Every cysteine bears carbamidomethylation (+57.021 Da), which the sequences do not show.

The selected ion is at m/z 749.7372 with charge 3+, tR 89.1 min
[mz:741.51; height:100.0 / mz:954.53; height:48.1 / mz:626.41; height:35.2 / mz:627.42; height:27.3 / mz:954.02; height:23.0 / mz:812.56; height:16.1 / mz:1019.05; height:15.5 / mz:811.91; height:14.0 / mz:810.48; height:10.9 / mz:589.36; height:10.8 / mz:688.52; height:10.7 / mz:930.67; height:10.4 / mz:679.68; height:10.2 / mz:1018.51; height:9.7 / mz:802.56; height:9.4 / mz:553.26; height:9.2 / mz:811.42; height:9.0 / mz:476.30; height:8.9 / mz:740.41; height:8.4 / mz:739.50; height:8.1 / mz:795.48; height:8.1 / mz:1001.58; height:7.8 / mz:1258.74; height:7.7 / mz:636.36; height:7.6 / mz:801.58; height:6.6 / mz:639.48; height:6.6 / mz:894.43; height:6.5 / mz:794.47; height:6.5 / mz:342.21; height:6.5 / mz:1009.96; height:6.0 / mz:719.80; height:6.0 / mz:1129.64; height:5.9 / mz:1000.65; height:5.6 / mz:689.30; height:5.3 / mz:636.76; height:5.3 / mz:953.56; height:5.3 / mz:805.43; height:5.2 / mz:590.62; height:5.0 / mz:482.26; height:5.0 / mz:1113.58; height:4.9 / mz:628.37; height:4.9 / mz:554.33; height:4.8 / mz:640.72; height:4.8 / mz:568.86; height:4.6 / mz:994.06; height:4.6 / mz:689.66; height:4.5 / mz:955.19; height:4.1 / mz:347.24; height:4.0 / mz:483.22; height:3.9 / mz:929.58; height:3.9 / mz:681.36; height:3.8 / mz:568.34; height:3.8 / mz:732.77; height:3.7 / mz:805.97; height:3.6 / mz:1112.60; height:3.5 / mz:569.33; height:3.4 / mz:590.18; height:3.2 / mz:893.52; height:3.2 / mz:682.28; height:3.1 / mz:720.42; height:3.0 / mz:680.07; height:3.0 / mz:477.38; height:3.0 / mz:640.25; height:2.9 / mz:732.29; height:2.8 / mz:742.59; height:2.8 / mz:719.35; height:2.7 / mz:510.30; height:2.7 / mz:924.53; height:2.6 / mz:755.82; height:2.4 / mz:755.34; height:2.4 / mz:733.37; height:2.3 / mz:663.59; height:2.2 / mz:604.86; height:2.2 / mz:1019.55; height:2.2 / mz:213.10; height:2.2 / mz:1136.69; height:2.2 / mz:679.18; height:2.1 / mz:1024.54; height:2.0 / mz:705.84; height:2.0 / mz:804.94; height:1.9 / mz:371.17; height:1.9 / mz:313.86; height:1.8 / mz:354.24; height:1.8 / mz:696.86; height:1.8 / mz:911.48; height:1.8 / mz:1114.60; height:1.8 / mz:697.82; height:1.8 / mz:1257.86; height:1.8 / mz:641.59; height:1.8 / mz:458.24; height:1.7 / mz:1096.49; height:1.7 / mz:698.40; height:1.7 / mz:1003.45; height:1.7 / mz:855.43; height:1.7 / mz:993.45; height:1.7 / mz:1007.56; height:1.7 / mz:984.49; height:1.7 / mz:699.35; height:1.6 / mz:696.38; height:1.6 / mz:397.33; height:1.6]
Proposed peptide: LVEPTVTDKEPDIAIPDGLPK, 99%
Modifications: none; Formula: C101H167N23O34; Theoretical neutral mass: 2246.2046 Da; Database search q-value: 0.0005; Taxon: Prymnesium parvum; Precursor neutral mass: 2246.190 Da; Order not fixed by the main ion series: L1-V2, P4-V6, D8-E10, P11-I13, P16-K21
Identified fragments:
ion	m/z
b(2)	213.10
b(3)	342.21
y(11)^2	568.34
y(6)	626.41
b(6)	639.48
y(7)	739.50
b(7)	740.41
b(15)-18^2	802.56
y(8)	810.48
b(15)^2	811.91
y(18)^2	953.56
y(19)^2	1018.51
b(10)	1112.60

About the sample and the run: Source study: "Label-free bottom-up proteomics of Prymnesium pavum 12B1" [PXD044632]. Taxonomy: Prymnesium parvum. The sample: strain: 12B1; material: lyophilized cell pellet; extract: tryptic peptides (urea/SDS lysate). Proteolytic enzyme: trypsin. Note that the data were acquired on Orbitrap Fusion with CID fragmentation. MS2 resolution: low (0.5 m/z tolerance).